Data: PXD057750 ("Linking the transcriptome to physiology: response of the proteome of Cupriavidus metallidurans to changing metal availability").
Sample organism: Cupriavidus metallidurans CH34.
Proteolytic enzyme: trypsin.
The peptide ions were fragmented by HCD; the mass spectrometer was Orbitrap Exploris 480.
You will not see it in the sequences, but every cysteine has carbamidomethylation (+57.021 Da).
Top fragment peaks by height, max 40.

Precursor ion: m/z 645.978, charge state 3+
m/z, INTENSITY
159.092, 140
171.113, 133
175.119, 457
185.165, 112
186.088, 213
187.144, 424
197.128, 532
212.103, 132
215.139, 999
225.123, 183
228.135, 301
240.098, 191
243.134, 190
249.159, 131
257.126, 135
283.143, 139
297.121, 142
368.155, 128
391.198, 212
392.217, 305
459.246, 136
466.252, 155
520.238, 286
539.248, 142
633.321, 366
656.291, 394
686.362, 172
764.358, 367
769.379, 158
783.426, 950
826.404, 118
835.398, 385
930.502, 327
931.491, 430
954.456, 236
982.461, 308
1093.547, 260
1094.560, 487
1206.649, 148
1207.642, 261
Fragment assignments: y1 +R (175.119), y3 +SE (391.198), y4 +E (520.238), y5 +I (633.321), y6 +M (764.358), y7 +A (835.398), y8 +F (982.461), b5 (656.291), b6 +L (769.379), b7 +G (826.404), b8 +Q (954.456), imm(W) (159.092)
Best match: HGFWQLGQFAMIESER - near certain, 99%
Modified residues: none
Molecular formula: C88H126N24O24S
Monoisotopic mass: 1934.9098 Da
Cleavages seen: 10 of 15
Source protein: Aminotransferase (asdA, Q1LLW3)
Stretches of unproven order: H1-Q5, S14-E15